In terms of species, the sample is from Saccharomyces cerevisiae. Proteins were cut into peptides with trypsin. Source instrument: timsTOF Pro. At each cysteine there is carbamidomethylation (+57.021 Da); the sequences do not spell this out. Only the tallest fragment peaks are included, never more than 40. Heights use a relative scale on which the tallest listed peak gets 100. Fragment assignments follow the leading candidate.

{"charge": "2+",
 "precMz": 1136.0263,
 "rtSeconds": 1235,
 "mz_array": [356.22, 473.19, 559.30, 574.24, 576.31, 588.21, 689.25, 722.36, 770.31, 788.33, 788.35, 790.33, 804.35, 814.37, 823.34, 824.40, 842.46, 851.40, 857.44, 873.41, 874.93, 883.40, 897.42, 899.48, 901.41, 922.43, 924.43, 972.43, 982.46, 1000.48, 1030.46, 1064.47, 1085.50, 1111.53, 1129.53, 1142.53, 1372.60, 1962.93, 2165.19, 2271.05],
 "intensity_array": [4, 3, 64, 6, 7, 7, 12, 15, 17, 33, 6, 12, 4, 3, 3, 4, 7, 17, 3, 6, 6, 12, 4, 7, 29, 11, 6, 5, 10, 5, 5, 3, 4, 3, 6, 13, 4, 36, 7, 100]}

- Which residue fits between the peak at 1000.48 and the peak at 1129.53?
  The spacing comes out at 129.05. That corresponds to glutamate (E), residue mass 129.04.

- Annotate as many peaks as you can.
  559.30,y4
722.36,y5 +Y
851.40,y6 +E
922.43,y7 +A
1085.50,y8 +Y
1142.53,y9 +G
574.24,b5
689.25,b6 +D
788.33,b7 +V
901.41,b8 +I
1000.48,b9 +V
1129.53,b10 +E
770.31,b7-H2O
883.40,b8-H2O
982.46,b9-H2O
1111.53,b10-H2O

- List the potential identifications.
  TLDEDDVIVEGYAEYPTWR
P(correct): 99%

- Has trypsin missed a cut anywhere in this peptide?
  No missed cleavages.

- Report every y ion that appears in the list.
  y4, y5, y6, y7, y8 and y9.

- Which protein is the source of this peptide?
  Mannan polymerase I complex VAN1 subunit (VAN1, P23642), residues 418 to 436.

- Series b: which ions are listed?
  b5, b6, b7, b8, b9 and b10.